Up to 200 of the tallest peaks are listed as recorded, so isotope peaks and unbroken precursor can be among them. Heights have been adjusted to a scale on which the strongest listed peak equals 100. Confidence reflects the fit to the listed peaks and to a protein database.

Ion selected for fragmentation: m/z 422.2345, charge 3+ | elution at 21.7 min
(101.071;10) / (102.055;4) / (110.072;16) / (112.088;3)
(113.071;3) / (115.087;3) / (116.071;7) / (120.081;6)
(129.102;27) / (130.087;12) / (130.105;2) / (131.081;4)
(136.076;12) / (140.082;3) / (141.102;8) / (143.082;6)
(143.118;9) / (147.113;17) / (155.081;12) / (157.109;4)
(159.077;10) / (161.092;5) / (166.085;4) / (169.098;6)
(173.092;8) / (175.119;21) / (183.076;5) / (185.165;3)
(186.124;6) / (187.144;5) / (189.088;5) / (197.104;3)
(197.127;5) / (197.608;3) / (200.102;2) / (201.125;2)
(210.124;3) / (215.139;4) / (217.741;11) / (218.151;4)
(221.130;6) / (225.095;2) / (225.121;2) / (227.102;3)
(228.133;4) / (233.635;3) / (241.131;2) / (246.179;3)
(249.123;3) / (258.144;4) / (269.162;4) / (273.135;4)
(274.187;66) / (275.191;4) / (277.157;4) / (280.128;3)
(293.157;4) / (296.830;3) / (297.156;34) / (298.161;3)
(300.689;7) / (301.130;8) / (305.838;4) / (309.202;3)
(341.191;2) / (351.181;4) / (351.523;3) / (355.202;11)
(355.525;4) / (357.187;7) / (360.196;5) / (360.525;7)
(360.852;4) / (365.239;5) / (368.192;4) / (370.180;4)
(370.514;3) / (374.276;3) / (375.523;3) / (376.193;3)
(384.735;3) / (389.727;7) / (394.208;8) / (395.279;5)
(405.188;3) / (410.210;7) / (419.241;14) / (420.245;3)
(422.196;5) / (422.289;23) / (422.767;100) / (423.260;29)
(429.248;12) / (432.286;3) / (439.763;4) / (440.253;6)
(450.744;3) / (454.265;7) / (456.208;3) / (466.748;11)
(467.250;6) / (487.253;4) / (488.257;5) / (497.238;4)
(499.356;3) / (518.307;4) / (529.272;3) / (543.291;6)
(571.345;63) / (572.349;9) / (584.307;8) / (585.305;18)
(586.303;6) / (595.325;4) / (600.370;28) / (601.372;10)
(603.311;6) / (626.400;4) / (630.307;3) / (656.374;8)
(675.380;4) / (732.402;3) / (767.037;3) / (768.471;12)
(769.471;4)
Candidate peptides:
* EAPAQPAPEKVK	90%
Mods: none
Theoretical neutral mass: 1263.6823 Da
Cleavages seen: 5 of 11
From protein: Splicing factor 3A subunit 2 (Sf3a2, G3UVU2)
Position in protein: 92-103
Protein's organism: Mus musculus
Peak annotations:
101.071 → Q immonium
102.055 → a1
129.102 → y1-H2O
130.087 → y1-NH3
130.105 → y1-H2O iso1
147.113 → y1
173.092 → a2
183.076 → b2-H2O
246.179 → y2
280.128 → b3-H2O
300.689 → y5²⁺
374.276 → y3
384.735 → y7²⁺
439.763 → y8-H2O²⁺
440.253 → y8-NH3²⁺
497.238 → b5
600.370 → y5
601.372 → y5 iso1
768.471 → y7
769.471 → y7 iso1

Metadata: Taxon: Mus musculus. Digestion enzyme: trypsin. Fragmentation: HCD; instrument: Q Exactive HF-X.